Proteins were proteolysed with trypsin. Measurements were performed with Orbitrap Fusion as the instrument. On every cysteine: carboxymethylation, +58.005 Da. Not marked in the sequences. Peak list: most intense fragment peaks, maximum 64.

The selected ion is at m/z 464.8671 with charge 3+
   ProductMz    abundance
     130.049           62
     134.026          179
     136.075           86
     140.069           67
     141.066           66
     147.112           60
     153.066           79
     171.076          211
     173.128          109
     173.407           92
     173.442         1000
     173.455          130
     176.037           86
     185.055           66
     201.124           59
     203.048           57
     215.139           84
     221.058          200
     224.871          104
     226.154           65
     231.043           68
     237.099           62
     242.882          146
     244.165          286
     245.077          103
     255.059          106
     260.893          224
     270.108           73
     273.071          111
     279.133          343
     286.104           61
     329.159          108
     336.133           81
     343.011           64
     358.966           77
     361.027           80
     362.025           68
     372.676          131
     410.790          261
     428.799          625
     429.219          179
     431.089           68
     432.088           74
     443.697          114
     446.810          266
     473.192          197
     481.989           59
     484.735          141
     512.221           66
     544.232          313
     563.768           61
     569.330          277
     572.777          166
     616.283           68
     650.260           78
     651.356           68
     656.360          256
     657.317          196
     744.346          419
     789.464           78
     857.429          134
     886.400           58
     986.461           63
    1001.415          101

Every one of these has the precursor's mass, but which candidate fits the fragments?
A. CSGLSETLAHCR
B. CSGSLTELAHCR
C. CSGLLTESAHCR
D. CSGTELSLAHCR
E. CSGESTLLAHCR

Selected: D, CSGTELSLAHCR.

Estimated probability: 0.99
Explained peaks:
134.03	a1
221.06	a2
231.04	b2-H2O
237.10	y3^2+
329.16	y5^2+
336.13	y2
372.68	y6^2+
429.22	y7^2+
473.19	y3
484.74	y8-H2O^2+
544.23	y4
563.77	y10-H2O^2+
572.78	y10^2+
616.28	y11^2+
657.32	y5
744.35	y6
857.43	y7
986.46	y8